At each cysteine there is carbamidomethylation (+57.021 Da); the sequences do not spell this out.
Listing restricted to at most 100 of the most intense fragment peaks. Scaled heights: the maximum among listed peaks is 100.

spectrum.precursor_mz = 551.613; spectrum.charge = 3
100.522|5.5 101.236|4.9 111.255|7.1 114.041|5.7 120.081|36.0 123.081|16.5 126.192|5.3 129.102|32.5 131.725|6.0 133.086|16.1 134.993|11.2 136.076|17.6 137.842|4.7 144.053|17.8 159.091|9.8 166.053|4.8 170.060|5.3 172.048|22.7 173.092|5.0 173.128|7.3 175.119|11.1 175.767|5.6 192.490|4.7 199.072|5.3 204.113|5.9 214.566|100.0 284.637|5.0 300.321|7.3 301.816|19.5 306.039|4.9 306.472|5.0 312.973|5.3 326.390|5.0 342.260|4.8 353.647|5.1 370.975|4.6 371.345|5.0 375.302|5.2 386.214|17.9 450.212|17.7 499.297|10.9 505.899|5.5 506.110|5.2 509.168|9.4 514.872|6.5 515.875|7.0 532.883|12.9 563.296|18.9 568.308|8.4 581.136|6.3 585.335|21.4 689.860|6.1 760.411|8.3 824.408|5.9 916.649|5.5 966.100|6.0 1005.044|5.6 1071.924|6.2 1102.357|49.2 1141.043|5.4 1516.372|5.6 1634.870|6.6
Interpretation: KLTAGNPM[Oxidation]NFLGM[Oxidation]AR
Confidence in the match: 90%
Elemental formula: C70H117N21O21S2
Share of listed intensity explained: 22%
Cleavages seen: 5 of 14
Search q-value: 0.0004
Protein match: Phycobilisome rod-core linker polypeptide CpcG (cpcG, P73093)
Location: 209-223
Taxon: Synechocystis sp.
Residues the ladder does not order: K1-N6, P7-M8, N9-F10, G12-A14
Peaks accounted for: y1 +R at 175.12, y4 +GM[Oxidation]A at 450.21, y5 +L at 563.30, y7 +NF at 824.41, b6 at 585.34, y4-CH4SO at 386.21, y5-CH4SO at 499.30, y7-CH4SO at 760.41, b6-NH3 at 568.31, Imm-F at 120.08

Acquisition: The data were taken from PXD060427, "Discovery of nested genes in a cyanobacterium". The material is from Synechocystis sp. PCC 6803. Sample conditions: strain: PCC 6803; material: cells; genotype: wild type with plasmid pVZ322S expressing Chr1_116115-3xFLAG; treatment: bait: Chr1_116115-3xFLAG; time: 24 h after rhamnose induction; medium: CD medium (high-density cultivation); extract: anti-FLAG co-immunoprecipitation eluate. Digestion was done with trypsin. Recorded on Q Exactive HF. Processing: isotope clusters collapsed and converted to charge 1; other peaks left as measured.